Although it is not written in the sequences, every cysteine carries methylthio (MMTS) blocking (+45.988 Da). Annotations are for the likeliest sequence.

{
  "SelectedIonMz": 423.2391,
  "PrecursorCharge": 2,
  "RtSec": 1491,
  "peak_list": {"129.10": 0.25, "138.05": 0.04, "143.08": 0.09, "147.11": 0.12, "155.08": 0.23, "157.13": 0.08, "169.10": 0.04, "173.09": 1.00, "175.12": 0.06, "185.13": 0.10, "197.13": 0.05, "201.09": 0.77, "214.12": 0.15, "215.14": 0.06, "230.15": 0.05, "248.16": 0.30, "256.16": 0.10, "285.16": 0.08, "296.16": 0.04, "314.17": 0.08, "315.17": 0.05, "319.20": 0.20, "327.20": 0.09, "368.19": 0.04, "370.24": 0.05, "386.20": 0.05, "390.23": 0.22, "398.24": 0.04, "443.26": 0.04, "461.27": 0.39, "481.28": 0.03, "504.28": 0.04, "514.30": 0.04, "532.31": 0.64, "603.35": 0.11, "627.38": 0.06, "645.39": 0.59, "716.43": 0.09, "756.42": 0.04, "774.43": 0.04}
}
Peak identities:
| m/z | ion |
|---|---|
| 147.11 | y1 |
| 248.16 | y2 |
| 319.20 | y3 |
| 390.23 | y4 |
| 461.27 | y5 |
| 532.31 | y6 |
| 645.39 | y7 |
| 774.43 | y8 |
| 201.09 | b2 |
| 314.17 | b3 |
| 129.10 | y1-H2O |
| 230.15 | y2-H2O |
| 443.26 | y5-H2O |
| 514.30 | y6-H2O |
| 627.38 | y7-H2O |
| 756.42 | y8-H2O |
| 296.16 | b3-H2O |
| 173.09 | a2 |
| 143.08 | internal AA |
| 157.13 | internal LA-CO |
| 185.13 | internal LA |
| 214.12 | internal AAA |
| 256.16 | internal LAA |
| 285.16 | internal AAAA |
| 315.17 | internal AAAT |
| 327.20 | internal LAAA |
Interpretation: AELAAAATK
Conf.: 99%
Elemental formula: C36H64N10O13
Monoisotopic mass: 844.4654 Da
Precursor error: -2.1 ppm
Bond coverage: 8 of 8
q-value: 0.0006
Peptide ends: one end was not made by the enzyme
Order not fixed by the main ion series: none

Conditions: The sample was sourced from Marchantia polymorpha. For digestion, trypsin was used. Instrument used: Orbitrap Exploris 480. Fragmentation used: HCD.